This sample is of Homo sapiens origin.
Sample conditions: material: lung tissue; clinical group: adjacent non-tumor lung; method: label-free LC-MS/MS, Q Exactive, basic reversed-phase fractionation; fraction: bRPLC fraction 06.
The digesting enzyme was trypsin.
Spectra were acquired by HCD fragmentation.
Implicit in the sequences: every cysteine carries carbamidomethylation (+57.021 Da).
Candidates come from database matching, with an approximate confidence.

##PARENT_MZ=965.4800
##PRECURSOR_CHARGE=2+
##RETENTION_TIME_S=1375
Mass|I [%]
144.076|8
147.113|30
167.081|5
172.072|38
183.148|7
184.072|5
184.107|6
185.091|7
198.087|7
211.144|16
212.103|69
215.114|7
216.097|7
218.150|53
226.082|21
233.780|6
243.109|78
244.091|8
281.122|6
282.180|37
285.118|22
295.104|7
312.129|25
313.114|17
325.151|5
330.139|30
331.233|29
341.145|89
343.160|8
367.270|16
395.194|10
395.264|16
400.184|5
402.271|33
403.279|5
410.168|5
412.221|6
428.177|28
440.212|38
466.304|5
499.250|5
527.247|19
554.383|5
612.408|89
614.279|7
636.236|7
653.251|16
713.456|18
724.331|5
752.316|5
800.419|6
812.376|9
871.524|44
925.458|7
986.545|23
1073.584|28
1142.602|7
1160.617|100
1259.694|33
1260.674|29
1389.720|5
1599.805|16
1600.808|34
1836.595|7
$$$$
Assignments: 147.113 -> y1; 218.150 -> y2; 331.233 -> y3; 402.271 -> y4; 612.408 -> y6; 713.456 -> y7; 871.524 -> y9; 986.545 -> y10; 1073.584 -> y11; 1160.617 -> y12; 1259.694 -> y13; 800.419 -> y16++; 172.072 -> b2; 243.109 -> b3; 330.139 -> b4; 1142.602 -> y12-H2O; 226.082 -> b3-NH3; 312.129 -> b4-H2O; 313.114 -> b4-NH3; 410.168 -> b5-NH3; 653.251 -> b7-NH3; 752.316 -> b8-NH3; 144.076 -> a2; 215.114 -> a3; 167.081 -> SP-H2O internal; 183.148 -> PL-CO internal; 184.107 -> PN-CO internal; 185.091 -> SP internal; 198.087 -> GAS-H2O internal; 211.144 -> PL internal; 212.103 -> PN internal; 216.097 -> GAS internal; 244.091 -> NE internal; 282.180 -> PLA internal; 325.151 -> NEV-H2O internal; 341.145 -> PNE internal; 343.160 -> NEV internal; 395.264 -> PLAI internal; 428.177 -> SPNE internal; 440.212 -> PNEV internal; 466.304 -> PLAIA internal; 527.247 -> PNEVS internal; 614.279 -> PNEVSS internal
Putative peptide: NGASPNEVSSDGTTPLAIAK as its M+1 isotope
Confidence in the match: 0.90
Monoisotopic mass: 1927.9487 Da
Precursor neutral mass: 1928.945 Da (M+1 peak)
Stretches of unproven order: N1-G2, P5-E7, G12-T13, P15-L16